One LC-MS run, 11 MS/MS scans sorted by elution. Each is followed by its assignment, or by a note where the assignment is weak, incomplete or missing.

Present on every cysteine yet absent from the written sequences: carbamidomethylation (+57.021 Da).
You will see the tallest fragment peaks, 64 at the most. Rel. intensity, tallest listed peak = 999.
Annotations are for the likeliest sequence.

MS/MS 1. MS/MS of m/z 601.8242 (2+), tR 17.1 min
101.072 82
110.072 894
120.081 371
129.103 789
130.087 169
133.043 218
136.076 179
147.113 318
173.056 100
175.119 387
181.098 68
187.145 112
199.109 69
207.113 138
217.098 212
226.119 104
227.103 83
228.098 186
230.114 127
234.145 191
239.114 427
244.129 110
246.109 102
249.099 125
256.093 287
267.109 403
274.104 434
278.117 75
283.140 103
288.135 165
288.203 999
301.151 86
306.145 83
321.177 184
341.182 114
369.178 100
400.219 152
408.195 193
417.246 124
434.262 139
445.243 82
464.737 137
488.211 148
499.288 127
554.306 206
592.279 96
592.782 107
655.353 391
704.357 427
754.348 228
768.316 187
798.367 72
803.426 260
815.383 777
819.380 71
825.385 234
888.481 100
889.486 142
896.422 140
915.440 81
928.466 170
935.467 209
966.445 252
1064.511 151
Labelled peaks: 129.103 = a2, 175.119 = y1, 244.129 = a3, 288.203 = y2, 301.151 = internal GDK, 400.219 = b4, 499.288 = b5, 704.357 = y6, 803.426 = y7, 915.440 = b9
Likeliest peptide: VGDKVTEADIR, probability 0.55
Observed mass: 1201.634 Da

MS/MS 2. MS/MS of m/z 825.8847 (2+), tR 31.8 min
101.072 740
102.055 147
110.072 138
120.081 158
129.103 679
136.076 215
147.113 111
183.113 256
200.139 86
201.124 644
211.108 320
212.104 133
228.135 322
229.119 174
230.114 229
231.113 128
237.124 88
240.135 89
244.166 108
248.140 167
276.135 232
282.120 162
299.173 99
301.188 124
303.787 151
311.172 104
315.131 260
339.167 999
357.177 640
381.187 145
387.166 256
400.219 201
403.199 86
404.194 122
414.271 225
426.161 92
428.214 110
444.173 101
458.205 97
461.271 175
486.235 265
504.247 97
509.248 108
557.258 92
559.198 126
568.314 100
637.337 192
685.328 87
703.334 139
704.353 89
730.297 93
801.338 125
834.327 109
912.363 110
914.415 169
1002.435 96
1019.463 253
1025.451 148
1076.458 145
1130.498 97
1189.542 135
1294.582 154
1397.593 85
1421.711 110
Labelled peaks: 101.072 = Imm-Q, 102.055 = a1, 120.081 = Imm-F, 201.124 = a2, 211.108 = b2-H2O, 229.119 = b2, 315.131 = internal QAD, 339.167 = b3-H2O, 357.177 = b3, 404.194 = internal QFQ, 444.173 = internal QADE, 461.271 = y4, 486.235 = b4-H2O, 504.247 = b4, 685.328 = b6-H2O, 703.334 = b6, 704.353 = y6, 801.338 = b7-NH3, 1002.435 = y9-NH3, 1019.463 = y9, 1130.498 = y10-NH3, 1294.582 = y11
Likeliest peptide: EVQFQADEDQKNLS, probability 0.99
Bond coverage: 7 of 13 | Observed mass: 1649.755 Da | Specificity: one end was not made by the enzyme

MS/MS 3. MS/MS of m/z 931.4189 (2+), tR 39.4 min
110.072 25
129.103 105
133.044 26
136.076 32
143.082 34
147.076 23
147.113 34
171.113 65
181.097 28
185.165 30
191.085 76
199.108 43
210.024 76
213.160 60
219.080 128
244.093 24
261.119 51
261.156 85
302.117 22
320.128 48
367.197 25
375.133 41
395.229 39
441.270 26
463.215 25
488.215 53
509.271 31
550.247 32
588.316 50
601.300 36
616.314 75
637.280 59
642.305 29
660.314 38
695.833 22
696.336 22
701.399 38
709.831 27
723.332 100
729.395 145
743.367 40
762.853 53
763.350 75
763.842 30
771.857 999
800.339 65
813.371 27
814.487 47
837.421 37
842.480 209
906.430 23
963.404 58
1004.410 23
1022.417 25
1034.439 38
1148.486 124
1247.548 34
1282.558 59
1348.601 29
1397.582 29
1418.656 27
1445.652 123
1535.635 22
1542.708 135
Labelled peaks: 129.103 = y1-H2O, 136.076 = Imm-Y, 147.113 = y1, 171.113 = internal TP-CO, 181.097 = internal TP-H2O, 191.085 = a2, 199.108 = internal TP, 219.080 = b2, 261.156 = y2, 302.117 = b3-H2O, 320.128 = b3, 395.229 = internal PPTV, 463.215 = y4, 509.271 = internal PPTVN, 550.247 = y5, 637.280 = y6, 696.336 = b7-H2O, 723.332 = y13++, 762.853 = y14-H2O++, 763.350 = y14-NH3++, 771.857 = y14++, 800.339 = y7, 813.371 = y15-H2O++, 963.404 = y8, 1034.439 = y9, 1148.486 = y10, 1247.548 = y11, 1348.601 = y12, 1445.652 = y13, 1542.708 = y14
Likeliest peptide: SMTPPTVNAYYSSSDNK, probability 0.99
Bond coverage: 14 of 16 | Observed mass: 1860.823 Da | Specificity: one end was not made by the enzyme

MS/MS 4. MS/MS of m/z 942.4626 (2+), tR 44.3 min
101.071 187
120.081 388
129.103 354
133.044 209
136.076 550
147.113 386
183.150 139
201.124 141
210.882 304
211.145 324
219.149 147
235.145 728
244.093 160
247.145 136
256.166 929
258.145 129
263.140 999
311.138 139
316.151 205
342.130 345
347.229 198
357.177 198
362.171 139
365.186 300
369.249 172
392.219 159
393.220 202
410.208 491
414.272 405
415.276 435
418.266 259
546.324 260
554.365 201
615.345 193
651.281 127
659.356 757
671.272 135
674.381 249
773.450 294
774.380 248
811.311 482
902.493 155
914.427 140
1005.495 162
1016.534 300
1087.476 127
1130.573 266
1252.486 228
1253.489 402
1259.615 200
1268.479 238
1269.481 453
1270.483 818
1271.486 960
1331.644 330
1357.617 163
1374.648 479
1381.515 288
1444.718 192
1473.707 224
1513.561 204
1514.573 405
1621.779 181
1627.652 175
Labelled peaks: 101.071 = Imm-Q, 120.081 = Imm-F, 129.103 = y1-H2O, 136.076 = Imm-Y, 147.113 = y1, 235.145 = a2, 263.140 = b2, 347.229 = y3, 357.177 = internal EVQ, 362.171 = internal FVD, 410.208 = b3, 418.266 = y4, 546.324 = y5, 674.381 = y6, 773.450 = y7, 902.493 = y8, 1016.534 = y9, 1130.573 = y10, 1259.615 = y11, 1357.617 = y12-NH3, 1374.648 = y12, 1473.707 = y13
Likeliest peptide: VYFVDENNEVQQATVK picked at isotope +1, probability 0.99
Bond coverage: 13 of 15 | Observed mass: 1882.911 Da (M+1 peak)

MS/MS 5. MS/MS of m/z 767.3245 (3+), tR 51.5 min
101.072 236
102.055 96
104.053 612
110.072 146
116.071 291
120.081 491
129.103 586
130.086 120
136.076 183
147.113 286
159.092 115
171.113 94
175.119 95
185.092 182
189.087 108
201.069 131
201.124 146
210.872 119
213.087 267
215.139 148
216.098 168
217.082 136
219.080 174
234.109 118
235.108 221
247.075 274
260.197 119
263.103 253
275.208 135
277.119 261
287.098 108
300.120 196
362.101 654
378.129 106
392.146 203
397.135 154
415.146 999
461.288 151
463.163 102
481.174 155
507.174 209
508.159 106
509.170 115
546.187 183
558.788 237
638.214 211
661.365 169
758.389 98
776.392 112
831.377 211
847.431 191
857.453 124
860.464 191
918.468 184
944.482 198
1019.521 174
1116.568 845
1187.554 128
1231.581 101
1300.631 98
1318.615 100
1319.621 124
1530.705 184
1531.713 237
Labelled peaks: 102.055 = Imm-E, 104.053 = Imm-M, 120.081 = Imm-F, 129.103 = y1-H2O, 130.086 = y1-NH3, 147.113 = y1, 159.092 = Imm-W, 185.092 = internal PD-CO, 213.087 = internal PD, 219.080 = a2, 235.108 = internal DF-CO, 247.075 = b2, 263.103 = internal DF, 275.208 = y2, 277.119 = internal FE, 300.120 = internal PDS, 362.101 = b3, 378.129 = internal DDF, 392.146 = internal DFE, 415.146 = internal PDSD, 461.288 = y3, 481.174 = a4, 507.174 = internal DDFE, 509.170 = b4, 558.788 = y10++, 638.214 = b5, 661.365 = y5, 758.389 = y6-H2O, 776.392 = y6, 831.377 = y15++, 847.431 = y7, 918.468 = y8, 1019.521 = y9, 1116.568 = y10, 1318.615 = y12, 1319.621 = y12 13C, 1530.705 = y14, 1531.713 = y14 13C
Likeliest peptide: MDDFEMPDSDPTAADAEWKK picked at isotope +1, probability 0.99
Bond coverage: 15 of 19 | Observed mass: 2298.952 Da (M+1 peak)

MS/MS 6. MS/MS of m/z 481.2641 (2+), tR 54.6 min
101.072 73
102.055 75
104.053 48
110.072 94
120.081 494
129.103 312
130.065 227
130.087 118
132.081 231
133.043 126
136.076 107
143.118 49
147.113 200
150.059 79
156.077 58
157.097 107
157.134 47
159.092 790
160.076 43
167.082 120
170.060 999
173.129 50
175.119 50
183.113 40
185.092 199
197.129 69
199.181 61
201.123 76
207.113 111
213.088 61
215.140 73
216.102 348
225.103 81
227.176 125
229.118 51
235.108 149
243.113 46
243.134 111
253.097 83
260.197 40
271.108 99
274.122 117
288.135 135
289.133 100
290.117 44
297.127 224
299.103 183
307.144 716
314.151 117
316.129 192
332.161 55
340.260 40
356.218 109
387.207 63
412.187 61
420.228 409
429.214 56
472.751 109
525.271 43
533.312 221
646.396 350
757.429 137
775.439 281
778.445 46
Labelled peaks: 102.055 = Imm-E, 129.103 = y1-H2O, 130.087 = y1-NH3, 133.043 = Imm-C(cam), 147.113 = y1, 159.092 = Imm-W, 288.135 = a2, 289.133 = y2-H2O, 290.117 = y2-NH3, 307.144 = y2, 316.129 = b2, 340.260 = internal LLL, 356.218 = internal ELL, 387.207 = internal LLC, 420.228 = y3, 429.214 = b3, 472.751 = precursor-NH3++, 533.312 = y4, 646.396 = y5, 757.429 = y6-H2O, 775.439 = y6
Likeliest peptide: WELLLCK, probability 0.99
Bond coverage: 6 of 6 | Observed mass: 960.514 Da | Specificity: one end was not made by the enzyme

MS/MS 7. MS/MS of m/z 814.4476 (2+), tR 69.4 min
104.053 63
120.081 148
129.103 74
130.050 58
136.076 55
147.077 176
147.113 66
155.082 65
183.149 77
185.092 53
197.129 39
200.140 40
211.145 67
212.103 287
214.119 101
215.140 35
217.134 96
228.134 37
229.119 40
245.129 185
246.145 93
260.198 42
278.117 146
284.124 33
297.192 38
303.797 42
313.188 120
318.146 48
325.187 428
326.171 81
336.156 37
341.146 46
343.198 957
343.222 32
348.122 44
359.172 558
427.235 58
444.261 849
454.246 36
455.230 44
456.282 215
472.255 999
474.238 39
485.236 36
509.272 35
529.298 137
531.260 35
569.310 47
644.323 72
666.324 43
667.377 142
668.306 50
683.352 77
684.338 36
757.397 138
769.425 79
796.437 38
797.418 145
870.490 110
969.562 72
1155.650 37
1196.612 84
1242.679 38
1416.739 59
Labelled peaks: 129.103 = y1-H2O, 147.113 = y1, 183.149 = a2, 211.145 = b2, 260.198 = y2, 427.235 = y8-NH3++, 529.298 = y5, 644.323 = y6, 757.397 = b7, 870.490 = y8, 969.562 = y9, 1155.650 = y10, 1242.679 = y11, 1416.739 = y13
Likeliest peptide: IPSSSWVLLDGPDLK picked at isotope +1, probability 0.90
Bond coverage: 9 of 14 | Observed mass: 1626.881 Da (M+1 peak)

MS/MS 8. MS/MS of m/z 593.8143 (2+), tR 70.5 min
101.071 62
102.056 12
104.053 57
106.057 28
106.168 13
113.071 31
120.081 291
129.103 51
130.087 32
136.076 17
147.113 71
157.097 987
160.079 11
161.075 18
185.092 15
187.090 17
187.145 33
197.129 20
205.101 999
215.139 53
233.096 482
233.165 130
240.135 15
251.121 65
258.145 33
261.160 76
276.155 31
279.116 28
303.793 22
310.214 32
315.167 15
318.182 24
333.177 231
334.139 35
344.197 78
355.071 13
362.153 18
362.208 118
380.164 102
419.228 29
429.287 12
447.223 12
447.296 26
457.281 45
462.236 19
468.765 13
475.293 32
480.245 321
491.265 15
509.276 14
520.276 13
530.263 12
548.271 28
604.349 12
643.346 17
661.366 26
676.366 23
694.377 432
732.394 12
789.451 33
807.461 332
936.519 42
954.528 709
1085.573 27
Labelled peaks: 102.056 = Imm-E, 104.053 = Imm-M, 120.081 = Imm-F, 129.103 = y1-H2O, 130.087 = y1-NH3, 147.113 = y1, 187.145 = internal LT-CO, 197.129 = internal LT-H2O, 205.101 = a2, 215.139 = internal LT, 233.096 = b2, 233.165 = internal FL-CO, 251.121 = internal MF-CO, 258.145 = y2-H2O, 261.160 = internal FL, 276.155 = y2, 279.116 = internal MF, 315.167 = y3-H2O, 318.182 = internal LFG, 333.177 = y3, 334.139 = internal FGE, 344.197 = internal FLT-H2O, 362.153 = b3-H2O, 362.208 = internal FLT, 380.164 = b3, 419.228 = internal TLFG, 447.223 = internal LFGE, 462.236 = y4-H2O, 468.765 = y8-H2O++, 475.293 = internal FLTL, 480.245 = y4, 676.366 = y6-H2O, 694.377 = y6, 789.451 = y7-H2O, 807.461 = y7, 936.519 = y8-H2O, 954.528 = y8, 1085.573 = y9
Likeliest peptide: TMFLTLFGEK, probability 0.99
Bond coverage: 8 of 9 | Observed mass: 1185.614 Da | Specificity: one end was not made by the enzyme

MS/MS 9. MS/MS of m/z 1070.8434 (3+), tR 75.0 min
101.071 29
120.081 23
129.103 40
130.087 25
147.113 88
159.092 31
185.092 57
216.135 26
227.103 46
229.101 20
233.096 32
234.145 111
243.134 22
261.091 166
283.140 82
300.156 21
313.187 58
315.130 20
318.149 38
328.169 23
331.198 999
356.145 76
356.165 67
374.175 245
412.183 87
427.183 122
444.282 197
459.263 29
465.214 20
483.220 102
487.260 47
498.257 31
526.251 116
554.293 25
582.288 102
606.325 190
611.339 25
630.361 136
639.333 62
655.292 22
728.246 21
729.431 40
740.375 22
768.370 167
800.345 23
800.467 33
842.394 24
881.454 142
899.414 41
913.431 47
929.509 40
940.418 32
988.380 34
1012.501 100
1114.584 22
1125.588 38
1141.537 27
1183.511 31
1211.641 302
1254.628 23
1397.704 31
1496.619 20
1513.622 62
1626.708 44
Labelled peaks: no ion series assigned
Likeliest peptide: unknown
Observed mass: 3209.508 Da

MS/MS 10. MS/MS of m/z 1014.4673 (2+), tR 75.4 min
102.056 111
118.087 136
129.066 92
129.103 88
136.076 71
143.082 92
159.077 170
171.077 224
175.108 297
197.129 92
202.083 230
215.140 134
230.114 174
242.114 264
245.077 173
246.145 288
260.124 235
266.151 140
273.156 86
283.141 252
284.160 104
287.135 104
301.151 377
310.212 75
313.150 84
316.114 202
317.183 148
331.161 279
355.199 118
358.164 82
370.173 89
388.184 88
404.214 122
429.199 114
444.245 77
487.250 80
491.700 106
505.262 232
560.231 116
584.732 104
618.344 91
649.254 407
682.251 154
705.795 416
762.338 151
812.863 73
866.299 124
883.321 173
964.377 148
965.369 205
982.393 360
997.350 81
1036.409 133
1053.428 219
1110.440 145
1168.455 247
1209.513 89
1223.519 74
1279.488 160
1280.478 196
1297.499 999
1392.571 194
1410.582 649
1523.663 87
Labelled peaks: 102.056 = Imm-E, 118.087 = y1, 129.066 = internal AG, 136.076 = Imm-Y, 143.082 = internal AA, 159.077 = internal SA, 175.108 = y2, 197.129 = internal IT-H2O, 202.083 = b2, 215.140 = internal IT, 230.114 = internal SAA, 242.114 = internal TSA-H2O, 245.077 = internal DE, 246.145 = y3, 260.124 = internal TSA, 273.156 = a3, 283.141 = b3-H2O, 287.135 = internal SAAG, 301.151 = b3, 316.114 = internal ADE, 317.183 = y4, 331.161 = internal SVGS, 404.214 = y5, 429.199 = internal ADEI, 487.250 = y6-H2O, 505.262 = y6, 560.231 = b6, 618.344 = y7, 866.299 = b8-NH3, 883.321 = b8, 964.377 = b9-H2O, 965.369 = b9-NH3, 982.393 = b9, 1036.409 = b10-NH3, 1053.428 = b10, 1168.455 = b11, 1279.488 = b12-H2O, 1280.478 = b12-NH3, 1297.499 = b12, 1392.571 = b13-H2O, 1410.582 = b13, 1523.663 = b14
Likeliest peptide: NSVGSDCYVADEIITSAAGV, probability 0.95
Bond coverage: 15 of 19 | Observed mass: 2026.920 Da | Specificity: one end was not made by the enzyme

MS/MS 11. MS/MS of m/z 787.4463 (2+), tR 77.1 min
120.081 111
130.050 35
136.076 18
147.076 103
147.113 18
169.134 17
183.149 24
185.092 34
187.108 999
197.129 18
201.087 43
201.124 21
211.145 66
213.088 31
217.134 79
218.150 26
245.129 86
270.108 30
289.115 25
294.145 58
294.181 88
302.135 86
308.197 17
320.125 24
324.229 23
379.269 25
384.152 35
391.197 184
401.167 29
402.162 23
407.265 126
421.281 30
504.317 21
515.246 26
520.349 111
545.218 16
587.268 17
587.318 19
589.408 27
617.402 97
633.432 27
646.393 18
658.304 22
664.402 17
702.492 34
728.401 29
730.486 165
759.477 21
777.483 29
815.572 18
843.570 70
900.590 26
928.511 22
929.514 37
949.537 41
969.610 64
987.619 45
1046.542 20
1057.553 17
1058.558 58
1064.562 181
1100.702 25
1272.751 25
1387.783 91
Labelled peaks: 169.134 = internal PV-CO, 183.149 = a2, 185.092 = internal DP-CO, 187.108 = y2, 197.129 = internal PV, 201.124 = internal SL, 211.145 = b2, 213.088 = internal DP, 294.181 = internal PPV, 302.135 = y3, 308.197 = internal PLP, 324.229 = b3, 401.167 = internal LGDD, 407.265 = internal LPPV, 421.281 = b4, 504.317 = internal PLPPV, 520.349 = internal PPVIL, 587.268 = y6, 589.408 = a6, 617.402 = b6, 702.492 = a7, 730.486 = b7, 815.572 = a8, 843.570 = b8, 900.590 = b9, 969.610 = b10-H2O, 987.619 = b10, 1100.702 = b11, 1272.751 = b13, 1387.783 = b14
Likeliest peptide: LPLPPVILGSLGDDPA, probability 0.99
Bond coverage: 11 of 15 | Observed mass: 1572.878 Da | Specificity: one end was not made by the enzyme

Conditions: The biological material was derived from Actinia fragacea. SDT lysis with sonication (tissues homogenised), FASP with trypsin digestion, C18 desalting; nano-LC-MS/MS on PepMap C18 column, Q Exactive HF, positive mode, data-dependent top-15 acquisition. Digested with trypsin. Instrument: Q Exactive HF (fragmentation by HCD).